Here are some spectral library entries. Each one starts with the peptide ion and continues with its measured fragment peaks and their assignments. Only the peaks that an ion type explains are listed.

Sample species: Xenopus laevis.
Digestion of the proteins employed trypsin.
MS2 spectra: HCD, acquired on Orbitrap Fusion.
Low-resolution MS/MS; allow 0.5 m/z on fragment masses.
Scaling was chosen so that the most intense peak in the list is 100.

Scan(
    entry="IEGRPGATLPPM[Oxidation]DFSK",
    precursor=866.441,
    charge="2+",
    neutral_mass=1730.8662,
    mz=[147.1,216.2,234.1,243.0,381.2,456.2,496.3,676.3,745.4,837.3,895.4,975.5,992.4,993.5,1236.6,1276.5,1351.6,1352.7,1498.6,1499.5],
    ab=[14,7,28,5,22,26,11,13,30,44,100,5,9,6,6,8,11,10,9,4],
    ion=["y_1","y_2-H2O","y_2","b_2","y_3","b_4","y_4","b_13²⁺","y_14²⁺","y_7","b_9","b_10-NH3","b_10","b_10 isotope","b_12","y_12","b_13","b_13 isotope","b_14","b_14 isotope"]
)
Conf.: 99%

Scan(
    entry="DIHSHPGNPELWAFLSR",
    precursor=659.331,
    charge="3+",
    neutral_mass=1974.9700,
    mz=[159.0,175.1,201.1,227.2,229.1,366.2,375.2,429.5,453.2,469.2,478.1,522.2,542.8,590.2,593.2,599.2,779.3,780.4,858.3,892.4,1021.5,1084.4,1118.5,1119.5,1197.3,1198.3],
    ab=[65,35,47,29,27,22,15,32,20,52,20,37,56,29,82,26,100,33,25,52,13,21,17,12,11,10],
    ion=["immonium W","y_1","a_2","b_4²⁺","b_2","b_3","y_3","b_8²⁺","b_4","b_9-H2O²⁺","b_9²⁺","y_4","b_10²⁺","b_5","y_5","b_11²⁺","y_6","y_6 isotope","b_8 or b_15²⁺","y_7","y_8","b_10","y_9","y_9 isotope","b_11","b_11 isotope"]
)
Conf.: 99%

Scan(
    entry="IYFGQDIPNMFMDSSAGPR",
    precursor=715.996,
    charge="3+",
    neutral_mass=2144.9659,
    mz=[120.1,136.0,175.1,249.1,574.2,689.2,690.3,724.4,820.3,821.3,837.2,967.3,968.4,1048.4,1098.4,1179.5,1212.4,1309.4,1310.4],
    ab=[25,45,16,24,64,91,28,25,100,47,35,53,38,21,27,15,15,35,17],
    ion=["immonium F","immonium Y","y_1","a_2","y_6","y_7","y_7 isotope","b_6","y_8","y_8 isotope","b_7","y_9","y_9 isotope","b_9","y_10","b_10","y_11","y_12","y_12 isotope"]
)
Conf.: 99%